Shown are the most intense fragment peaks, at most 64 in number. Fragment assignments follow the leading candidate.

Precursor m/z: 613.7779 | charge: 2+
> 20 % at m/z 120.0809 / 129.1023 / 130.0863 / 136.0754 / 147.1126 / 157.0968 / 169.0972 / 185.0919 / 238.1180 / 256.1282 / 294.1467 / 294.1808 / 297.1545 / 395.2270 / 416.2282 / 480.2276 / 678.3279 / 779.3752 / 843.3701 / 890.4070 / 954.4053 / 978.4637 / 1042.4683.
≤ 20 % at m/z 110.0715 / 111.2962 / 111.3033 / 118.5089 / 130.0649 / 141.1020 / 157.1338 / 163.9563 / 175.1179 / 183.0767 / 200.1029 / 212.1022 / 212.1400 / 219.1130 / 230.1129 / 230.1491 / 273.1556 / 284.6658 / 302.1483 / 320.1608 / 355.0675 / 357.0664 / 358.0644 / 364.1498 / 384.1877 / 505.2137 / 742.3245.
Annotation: 185.0919 = b2, 157.0968 = a2, 779.3752 = y6-CH4SO, 256.1282 = b3, 480.2276 = y3, 238.1180 = b3-H2O, 843.3701 = y6, 1042.4683 = y8, 416.2282 = y3-CH4SO, 978.4637 = y8-CH4SO, 294.1467 = y2, 129.1023 = y1-H2O, 297.1545 = int. PAQ, 147.1126 = y1, 954.4053 = y7-NH3, 130.0863 = y1-NH3, 169.0972 = int. PA, 678.3279 = y5-CH4SO, 120.0809 = immonium F, 384.1877 = b4, 141.1020 = int. PA-CO, 200.1029 = int. AQ, 364.1498 = int. TFD, 742.3245 = y5, 230.1491 = y2-CH4SO, 230.1129 = int. QT, 212.1022 = int. QT-H2O
Shortlist: {"SPAQTFDWM[Oxidation]K": "99%"}
Modified residues: oxidation on M9
Monoisotopic mass: 1225.5438 Da
Precursor mass error: -2.0 ppm
Share of listed intensity explained: 75%
From protein: Homeobox protein Hox-A1 (HOXA1, P49639)
Species: Homo sapiens

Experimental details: Source species: Homo sapiens. For these spectra the fragmentation method was HCD.